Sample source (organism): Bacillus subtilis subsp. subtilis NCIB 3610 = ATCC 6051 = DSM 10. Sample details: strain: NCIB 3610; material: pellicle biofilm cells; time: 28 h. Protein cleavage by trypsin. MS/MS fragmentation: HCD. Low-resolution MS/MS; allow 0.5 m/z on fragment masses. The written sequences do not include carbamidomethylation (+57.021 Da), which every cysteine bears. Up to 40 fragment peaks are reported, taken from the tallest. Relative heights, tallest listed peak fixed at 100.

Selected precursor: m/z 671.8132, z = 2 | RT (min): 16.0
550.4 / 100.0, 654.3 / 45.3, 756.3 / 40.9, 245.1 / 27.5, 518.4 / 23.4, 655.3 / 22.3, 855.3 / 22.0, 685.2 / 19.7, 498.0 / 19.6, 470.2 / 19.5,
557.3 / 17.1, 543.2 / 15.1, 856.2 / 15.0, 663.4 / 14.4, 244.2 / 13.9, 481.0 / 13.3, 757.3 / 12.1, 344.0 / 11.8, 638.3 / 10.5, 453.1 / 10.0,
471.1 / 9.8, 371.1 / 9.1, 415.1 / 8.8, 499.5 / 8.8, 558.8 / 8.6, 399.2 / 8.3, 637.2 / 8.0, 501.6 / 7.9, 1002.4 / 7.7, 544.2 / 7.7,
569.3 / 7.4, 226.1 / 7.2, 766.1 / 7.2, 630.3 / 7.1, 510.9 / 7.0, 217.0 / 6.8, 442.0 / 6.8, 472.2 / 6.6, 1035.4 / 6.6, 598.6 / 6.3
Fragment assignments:
399.2	y3
470.2	y4
557.3	y5
685.2	y6
756.3	y7
1002.4	y9
501.6	y9^2
550.4	y10^2
245.1	y2-17
453.1	y4-17
226.1	b2-18
569.3	b5-18
630.3	a6
244.2	b2 or y2-18
855.3	y8 or b8-18
757.3	y7 M+1
Suggested sequence: ENPM(ox)VAQSAHSR
Estimated confidence: 99%
Alternatives: nothing close
PTMs: oxidation on M4; Theoretical neutral mass: 1341.6095 Da; Share of listed intensity explained: 52%; Cleavages seen: 7 of 11; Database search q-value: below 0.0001; Taxon: Bacillus subtilis; Observed mass: 1341.612 Da